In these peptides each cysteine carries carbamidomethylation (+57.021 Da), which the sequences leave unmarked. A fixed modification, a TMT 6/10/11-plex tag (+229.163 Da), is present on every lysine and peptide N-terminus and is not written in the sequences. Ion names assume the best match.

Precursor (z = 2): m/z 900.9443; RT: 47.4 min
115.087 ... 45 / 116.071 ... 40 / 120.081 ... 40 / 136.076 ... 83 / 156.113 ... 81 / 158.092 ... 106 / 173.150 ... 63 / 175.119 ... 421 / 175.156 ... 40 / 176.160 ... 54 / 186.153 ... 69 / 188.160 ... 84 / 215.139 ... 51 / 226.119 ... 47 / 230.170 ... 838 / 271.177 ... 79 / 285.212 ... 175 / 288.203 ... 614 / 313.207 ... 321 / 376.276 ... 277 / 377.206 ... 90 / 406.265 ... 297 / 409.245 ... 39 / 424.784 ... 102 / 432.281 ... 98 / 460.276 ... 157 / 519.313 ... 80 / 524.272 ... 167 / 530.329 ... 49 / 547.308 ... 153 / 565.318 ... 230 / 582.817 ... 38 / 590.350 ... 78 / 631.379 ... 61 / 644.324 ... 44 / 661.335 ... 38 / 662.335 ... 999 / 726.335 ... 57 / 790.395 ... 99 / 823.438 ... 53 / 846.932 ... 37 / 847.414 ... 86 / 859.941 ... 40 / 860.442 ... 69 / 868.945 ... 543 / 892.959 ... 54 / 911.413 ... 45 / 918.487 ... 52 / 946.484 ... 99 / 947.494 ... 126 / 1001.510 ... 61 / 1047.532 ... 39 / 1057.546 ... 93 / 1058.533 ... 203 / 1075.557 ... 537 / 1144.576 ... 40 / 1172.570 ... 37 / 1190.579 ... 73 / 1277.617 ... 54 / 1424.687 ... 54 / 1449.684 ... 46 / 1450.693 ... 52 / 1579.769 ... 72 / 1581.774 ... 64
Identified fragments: 175.119 (y1) | 288.203 (y2) | 530.329 (y4) | 631.379 (y5) | 947.494 (y8) | 1075.557 (y9) | 1190.579 (y10) | 1277.617 (y11) | 1424.687 (y12) | 377.206 (b1) | 524.272 (b2) | 726.335 (b4) | 911.413 (b6) | 158.092 (y1-NH3) | 271.177 (y2-NH3) | 1057.546 (y9-H2O) | 1058.533 (y9-NH3) | 1172.570 (y10-H2O) | 460.276 (b2-CH4SO) | 547.308 (b3-CH4SO) | 662.335 (b4-CH4SO) | 790.395 (b5-CH4SO) | 847.414 (b6-CH4SO) | 946.484 (b7-CH4SO) | 1449.684 (b11-CH4SO) | 868.945 (p-CH4SO^2) | 120.081 (immonium F) | 230.170 (cleaved tag) | 1450.693 (b11-CH4SO iso1)
Top hit: M[+15.9949]FSN[+0.9840]QGVCTLEIR, 0.99
Elemental formula: C73[13C]4H126N19[15N]O25S2
Calculated mass: 1799.8749 Da
Error: -0.5 ppm
Intensity explained: 66%
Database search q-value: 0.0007
Protein: Myosin-binding protein C, slow-type (Mybpc1, A0A571BEN1)
Residues: 1064-1076
Measured neutral mass: 1799.874 Da
Stretches of unproven order: V7-C8, L10-E11

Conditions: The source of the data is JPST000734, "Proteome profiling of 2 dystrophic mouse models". The sample under study is from Mus musculus. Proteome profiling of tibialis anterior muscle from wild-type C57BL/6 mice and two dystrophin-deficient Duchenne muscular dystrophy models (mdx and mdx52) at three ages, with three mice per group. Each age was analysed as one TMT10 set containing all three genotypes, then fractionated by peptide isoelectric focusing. Sample details: strain: C57BL/6 background; material: tibialis anterior muscle; health: mixed: healthy and Duchenne muscular dystrophy models; time: 16 weeks of age; multiplexed genotypes: wild type, mdx, mdx52 (3 mice each); fraction: IEF fraction 19. For digestion, trypsin was used. Recorded with HCD fragmentation (instrument: Q Exactive).